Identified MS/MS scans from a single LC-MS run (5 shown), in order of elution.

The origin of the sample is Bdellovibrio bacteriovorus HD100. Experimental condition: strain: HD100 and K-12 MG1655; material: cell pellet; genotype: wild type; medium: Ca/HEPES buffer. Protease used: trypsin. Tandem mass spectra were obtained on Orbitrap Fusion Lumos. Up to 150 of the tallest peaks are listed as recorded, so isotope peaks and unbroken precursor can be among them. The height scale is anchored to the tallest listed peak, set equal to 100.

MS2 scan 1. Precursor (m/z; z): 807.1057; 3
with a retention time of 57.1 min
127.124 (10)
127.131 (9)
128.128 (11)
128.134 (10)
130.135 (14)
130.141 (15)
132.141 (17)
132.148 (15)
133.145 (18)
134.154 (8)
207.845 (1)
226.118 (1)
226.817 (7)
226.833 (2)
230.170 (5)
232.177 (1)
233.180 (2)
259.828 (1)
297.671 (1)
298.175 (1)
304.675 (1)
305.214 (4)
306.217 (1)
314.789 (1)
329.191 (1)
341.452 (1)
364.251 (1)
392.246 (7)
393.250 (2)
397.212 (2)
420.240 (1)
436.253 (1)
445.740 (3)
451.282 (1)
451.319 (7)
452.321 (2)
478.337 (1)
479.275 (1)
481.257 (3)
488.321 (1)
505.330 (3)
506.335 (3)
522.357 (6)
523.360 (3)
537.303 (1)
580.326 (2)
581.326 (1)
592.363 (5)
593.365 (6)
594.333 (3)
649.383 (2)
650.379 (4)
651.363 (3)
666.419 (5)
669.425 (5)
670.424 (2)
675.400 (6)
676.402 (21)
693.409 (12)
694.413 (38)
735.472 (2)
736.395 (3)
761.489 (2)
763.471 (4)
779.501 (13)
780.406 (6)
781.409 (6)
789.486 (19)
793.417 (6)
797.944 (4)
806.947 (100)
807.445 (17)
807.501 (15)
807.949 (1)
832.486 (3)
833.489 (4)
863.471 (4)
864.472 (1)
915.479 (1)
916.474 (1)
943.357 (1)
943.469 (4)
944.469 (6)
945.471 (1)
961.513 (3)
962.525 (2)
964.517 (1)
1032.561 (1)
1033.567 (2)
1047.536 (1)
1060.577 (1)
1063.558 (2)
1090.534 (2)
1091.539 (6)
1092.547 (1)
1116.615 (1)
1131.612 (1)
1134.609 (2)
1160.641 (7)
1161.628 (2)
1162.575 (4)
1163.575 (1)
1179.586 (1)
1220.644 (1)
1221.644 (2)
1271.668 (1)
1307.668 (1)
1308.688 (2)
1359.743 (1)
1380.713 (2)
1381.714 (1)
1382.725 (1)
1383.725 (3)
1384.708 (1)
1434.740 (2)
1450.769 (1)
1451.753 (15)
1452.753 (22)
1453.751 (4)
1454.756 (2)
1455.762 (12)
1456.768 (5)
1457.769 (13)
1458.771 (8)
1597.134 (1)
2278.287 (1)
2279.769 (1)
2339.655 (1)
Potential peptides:
* [TMTpro]-MTAQGPAVAQPVTPTAPPAPGR (prob. 0.90)
Molecular formula: C100[13C]7H176N28[15N]2O31S | Matched intensity: 25% | Backbone bonds with an ion: 12 of 21 | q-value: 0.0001 | Species: Bdellovibrio bacteriovorus
Ion assignments: 329.191: y3, 594.333: y6, 297.671: y6++, 863.471: y9, 964.517: y10, 1160.641: y12, 1359.743: y14, 436.253: b1, 537.303: b2, 736.395: b4, 793.417: b5, 961.513: b7, 1060.577: b8, 1131.612: b9, 1271.668: y13-NH3, 305.214: whole tag, 127.124: tag reporter, 127.131: tag reporter, 128.128: tag reporter, 128.134: tag reporter, 130.135: tag reporter, 130.141: tag reporter, 132.141: tag reporter, 132.148: tag reporter, 133.145: tag reporter, 134.154: tag reporter, 298.175: y6++ isotope, 306.217: whole tag isotope, 864.472: y9 isotope, 962.525: b7 isotope
Probably mixed in: [TMTpro]-SSTAEYFAK[TMTpro], 2+, precursor 806.45. Ions: 451.319: y1, 479.275: b2, 522.357: y2, 580.326: b3, 651.363: b4, 669.425: y3, 780.406: b5, 832.486: y4, 943.469: b6, 1032.561: y6, 1090.534: b7, 1220.644: y8

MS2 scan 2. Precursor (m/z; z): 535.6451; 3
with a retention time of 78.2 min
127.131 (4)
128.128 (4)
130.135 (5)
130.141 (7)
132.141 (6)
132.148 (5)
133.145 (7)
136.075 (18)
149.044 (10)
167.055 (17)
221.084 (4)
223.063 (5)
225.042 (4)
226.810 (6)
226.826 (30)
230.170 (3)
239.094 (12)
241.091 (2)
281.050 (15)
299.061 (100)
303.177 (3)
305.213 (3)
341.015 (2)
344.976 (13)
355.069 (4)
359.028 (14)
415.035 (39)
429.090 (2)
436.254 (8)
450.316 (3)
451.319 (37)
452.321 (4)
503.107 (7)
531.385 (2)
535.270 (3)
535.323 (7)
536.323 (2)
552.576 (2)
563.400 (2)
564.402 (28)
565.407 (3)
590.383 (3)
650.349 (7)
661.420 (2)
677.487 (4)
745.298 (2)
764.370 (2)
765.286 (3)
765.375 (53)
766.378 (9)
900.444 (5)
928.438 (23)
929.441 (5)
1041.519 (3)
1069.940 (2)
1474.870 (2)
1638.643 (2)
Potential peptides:
* [TMTpro]-MVDDYLLK[TMTpro] (prob. 0.99)
Molecular formula: C61[13C]14H123N11[15N]4O20S | Matched intensity: 43% | Backbone bonds with an ion: 6 of 7 | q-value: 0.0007 | Species: Bdellovibrio bacteriovorus
Ion assignments: 451.319: y1, 564.402: y2, 677.487: y3, 436.254: b1, 650.349: b3, 765.375: b4, 928.438: b5, 1041.519: b6, 900.444: a5, 136.075: imm. Y, 305.213: whole tag, 127.131: tag reporter, 128.128: tag reporter, 130.135: tag reporter, 130.141: tag reporter, 132.141: tag reporter, 132.148: tag reporter, 133.145: tag reporter, 452.321: y1 isotope, 565.407: y2 isotope, 766.378: b4 isotope, 929.441: b5 isotope

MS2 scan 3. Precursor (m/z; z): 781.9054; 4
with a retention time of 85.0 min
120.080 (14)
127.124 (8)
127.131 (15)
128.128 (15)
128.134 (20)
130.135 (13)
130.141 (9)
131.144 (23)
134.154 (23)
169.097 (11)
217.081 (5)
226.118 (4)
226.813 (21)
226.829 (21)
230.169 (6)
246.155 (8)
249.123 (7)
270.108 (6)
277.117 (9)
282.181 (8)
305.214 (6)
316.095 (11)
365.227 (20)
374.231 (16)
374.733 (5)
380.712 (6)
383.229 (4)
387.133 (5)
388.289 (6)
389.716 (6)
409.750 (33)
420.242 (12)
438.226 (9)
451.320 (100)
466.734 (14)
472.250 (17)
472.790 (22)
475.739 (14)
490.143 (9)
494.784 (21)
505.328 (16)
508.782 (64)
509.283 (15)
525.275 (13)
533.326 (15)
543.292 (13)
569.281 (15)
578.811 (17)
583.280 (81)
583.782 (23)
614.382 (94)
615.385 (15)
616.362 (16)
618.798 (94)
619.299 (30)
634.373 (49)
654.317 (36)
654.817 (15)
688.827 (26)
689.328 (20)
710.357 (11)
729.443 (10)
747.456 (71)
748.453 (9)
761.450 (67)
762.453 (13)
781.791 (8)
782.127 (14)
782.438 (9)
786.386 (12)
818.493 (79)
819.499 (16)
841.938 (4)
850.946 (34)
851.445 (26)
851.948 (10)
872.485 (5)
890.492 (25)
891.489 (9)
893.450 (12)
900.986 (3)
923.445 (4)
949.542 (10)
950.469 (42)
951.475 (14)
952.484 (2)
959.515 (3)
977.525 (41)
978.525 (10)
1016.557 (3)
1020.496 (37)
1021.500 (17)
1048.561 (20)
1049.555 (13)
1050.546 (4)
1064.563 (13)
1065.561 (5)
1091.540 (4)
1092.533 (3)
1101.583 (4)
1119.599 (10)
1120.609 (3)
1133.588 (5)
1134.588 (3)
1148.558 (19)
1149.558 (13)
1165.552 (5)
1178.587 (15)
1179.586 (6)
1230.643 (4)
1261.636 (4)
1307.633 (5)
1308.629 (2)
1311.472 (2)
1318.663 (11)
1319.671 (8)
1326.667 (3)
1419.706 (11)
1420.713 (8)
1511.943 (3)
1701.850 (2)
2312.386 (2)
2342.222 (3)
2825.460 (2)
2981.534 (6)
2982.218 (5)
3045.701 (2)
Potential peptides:
* [TMTpro]-TVDGTDGVEFVPALTGLGAPHWQPEAR (prob. 0.99)
Molecular formula: C134[13C]7H215N35[15N]2O43 | Matched intensity: 29% | Backbone bonds with an ion: 15 of 26 | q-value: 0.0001 | Species: Bdellovibrio bacteriovorus
Ion assignments: 246.155: y2, 472.250: y4, 786.386: y6, 923.445: y7, 1020.496: y8, 1091.540: y9, 1148.558: y10, 1261.636: y11, 1318.663: y12, 1419.706: y13, 710.357: y13++, 850.946: y16++, 505.328: b2, 893.450: b6, 950.469: b7, 1178.587: b9, 583.280: y5-NH3, 841.938: y16-H2O++, 1307.633: b10-H2O, 226.118: int. GAP, 282.181: int. PAL, 383.229: int. PALT, 120.080: imm. F, 305.214: whole tag, 127.124: tag reporter, 127.131: tag reporter, 128.128: tag reporter, 128.134: tag reporter, 130.135: tag reporter, 130.141: tag reporter, 131.144: tag reporter, 134.154: tag reporter, 851.445: y16++ isotope, 851.948: y16++ 2nd isotope, 951.475: b7 isotope, 952.484: b7 2nd isotope, 1021.500: y8 isotope, 1149.558: y10 isotope, 1179.586: b9 isotope, 1308.629: b10-H2O isotope, 1319.671: y12 isotope, 1420.713: y13 isotope

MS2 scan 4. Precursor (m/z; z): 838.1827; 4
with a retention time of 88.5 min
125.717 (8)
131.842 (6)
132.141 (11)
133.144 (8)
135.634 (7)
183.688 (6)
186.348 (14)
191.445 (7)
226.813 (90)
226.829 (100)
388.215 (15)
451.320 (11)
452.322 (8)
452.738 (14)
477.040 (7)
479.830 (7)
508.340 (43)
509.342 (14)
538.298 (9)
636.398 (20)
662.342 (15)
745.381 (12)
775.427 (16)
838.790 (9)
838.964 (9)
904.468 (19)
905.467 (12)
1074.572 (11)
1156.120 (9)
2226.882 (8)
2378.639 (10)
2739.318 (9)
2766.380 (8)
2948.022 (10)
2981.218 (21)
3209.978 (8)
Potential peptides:
* [TMTpro]-GNEGLELGVGPYFVFPTASEDETGAGK[TMTpro] (prob. 0.90)
Molecular formula: C138[13C]14H231N31[15N]4O49 | Matched intensity: 31% | Backbone bonds with an ion: 7 of 26 | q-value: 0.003 | Species: Bdellovibrio bacteriovorus
Ion assignments: 451.320: y1, 508.340: y2, 636.398: y4, 662.342: b4, 775.427: b5, 904.468: b6, 1074.572: b8, 132.141: tag reporter, 133.144: tag reporter, 509.342: y2 isotope, 905.467: b6 isotope

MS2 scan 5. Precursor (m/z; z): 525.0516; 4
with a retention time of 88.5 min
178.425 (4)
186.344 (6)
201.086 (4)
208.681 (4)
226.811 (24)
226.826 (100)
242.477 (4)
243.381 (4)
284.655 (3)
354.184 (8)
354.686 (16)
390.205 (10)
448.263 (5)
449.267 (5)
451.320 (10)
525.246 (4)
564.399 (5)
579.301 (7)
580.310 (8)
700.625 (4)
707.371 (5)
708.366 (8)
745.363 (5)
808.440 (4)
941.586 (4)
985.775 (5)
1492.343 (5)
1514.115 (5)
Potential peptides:
* [TMTpro]-SGMQAAEAVVDGLIK[TMTpro] (prob. 0.90)
Molecular formula: C79[13C]14H159N19[15N]4O28S | Matched intensity: 11% | Backbone bonds with an ion: 4 of 14 | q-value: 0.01 | Species: Bdellovibrio bacteriovorus
Ion assignments: 451.320: y1, 564.399: y2, 580.310: b3, 708.366: b4